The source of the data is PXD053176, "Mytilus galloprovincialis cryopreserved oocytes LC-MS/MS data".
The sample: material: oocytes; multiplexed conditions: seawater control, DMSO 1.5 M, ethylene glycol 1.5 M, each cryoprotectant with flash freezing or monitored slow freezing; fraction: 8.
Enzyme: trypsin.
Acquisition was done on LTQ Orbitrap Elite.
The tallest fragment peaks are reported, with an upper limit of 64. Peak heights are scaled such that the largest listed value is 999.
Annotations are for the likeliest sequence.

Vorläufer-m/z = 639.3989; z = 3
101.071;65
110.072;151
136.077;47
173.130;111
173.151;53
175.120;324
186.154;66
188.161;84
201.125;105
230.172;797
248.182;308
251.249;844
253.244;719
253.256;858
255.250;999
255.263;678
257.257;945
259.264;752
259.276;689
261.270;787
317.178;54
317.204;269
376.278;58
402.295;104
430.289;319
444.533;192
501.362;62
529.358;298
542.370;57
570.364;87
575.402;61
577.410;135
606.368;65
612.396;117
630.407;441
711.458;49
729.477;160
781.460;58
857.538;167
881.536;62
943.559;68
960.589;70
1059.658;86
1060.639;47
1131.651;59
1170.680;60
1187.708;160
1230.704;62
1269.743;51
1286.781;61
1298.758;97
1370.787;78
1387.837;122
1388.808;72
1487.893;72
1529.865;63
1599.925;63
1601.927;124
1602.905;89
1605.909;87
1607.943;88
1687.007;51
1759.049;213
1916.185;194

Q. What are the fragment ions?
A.
175.12	y1
960.59	y6
1059.66	y7
1187.71	y8
1286.78	y9
1387.84	y10
317.20	b1
430.29	b2
529.36	b3
630.41	b4
729.48	b5
857.54	b6
943.56	y6-NH3
1170.68	y8-NH3
1269.74	y9-NH3
612.40	b4-H2O
711.46	b5-H2O
402.30	a2
501.36	a3
1916.19	precursor
101.07	immonium Q
230.17	tag ion

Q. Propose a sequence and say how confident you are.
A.
  (+229.16)-SLVTVQVNK(+229.16)NSIR: 0.99

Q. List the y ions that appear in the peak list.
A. y1, y6, y7, y8, y9 and y10.

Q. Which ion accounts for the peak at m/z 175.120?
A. The ion at m/z 175.120 is y1, corresponding to the last residue (R), charge 1+.

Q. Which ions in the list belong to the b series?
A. b1, b2, b3, b4, b5 and b6.